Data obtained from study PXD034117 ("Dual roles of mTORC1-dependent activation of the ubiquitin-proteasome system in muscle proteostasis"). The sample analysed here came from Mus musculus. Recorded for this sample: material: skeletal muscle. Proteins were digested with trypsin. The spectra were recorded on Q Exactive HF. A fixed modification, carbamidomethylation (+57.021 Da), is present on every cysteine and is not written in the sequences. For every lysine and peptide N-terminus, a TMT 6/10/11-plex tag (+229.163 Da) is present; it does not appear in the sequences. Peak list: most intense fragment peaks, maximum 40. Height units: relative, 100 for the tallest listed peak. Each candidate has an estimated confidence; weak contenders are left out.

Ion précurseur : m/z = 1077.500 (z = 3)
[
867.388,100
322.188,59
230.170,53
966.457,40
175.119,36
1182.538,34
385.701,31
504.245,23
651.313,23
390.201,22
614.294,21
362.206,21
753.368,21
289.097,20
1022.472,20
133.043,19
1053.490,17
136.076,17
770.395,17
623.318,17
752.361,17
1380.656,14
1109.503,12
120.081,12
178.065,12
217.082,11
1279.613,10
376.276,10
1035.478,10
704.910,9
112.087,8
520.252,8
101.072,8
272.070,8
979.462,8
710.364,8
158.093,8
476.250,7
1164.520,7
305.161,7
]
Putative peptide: CNFTDVSECQYTVTGLSPGDRYEFR (0.99)
Formula: C136[13C]4H209N36[15N]O47S2 | Calculated mass: 3229.4648 Da | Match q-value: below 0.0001 | Organism: Mus musculus | Observed mass: 3229.478 Da
Assignments:
m/z 175.119: y1
m/z 322.188: y2
m/z 614.294: y4
m/z 770.395: y5
m/z 385.701: y5(2+)
m/z 520.252: y8(2+)
m/z 390.201: b1
m/z 504.245: b2
m/z 651.313: b3
m/z 752.361: b4
m/z 867.388: b5
m/z 966.457: b6
m/z 1053.490: b7
m/z 1182.538: b8
m/z 158.093: y1-NH3
m/z 305.161: y2-NH3
m/z 753.368: y5-NH3
m/z 1022.472: y8-NH3
m/z 1109.503: y9-NH3
m/z 1279.613: y11-NH3
m/z 1380.656: y12-NH3
m/z 1035.478: b7-H2O
m/z 1164.520: b8-H2O
m/z 362.206: a1
m/z 476.250: a2
m/z 623.318: a3
m/z 217.082: internal TD
m/z 289.097: internal CQ
m/z 101.072: Imm-Q
m/z 112.087: Imm-R-NH3
m/z 120.081: Imm-F
m/z 133.043: Imm-C(cam)
m/z 136.076: Imm-Y
m/z 230.170: tag ion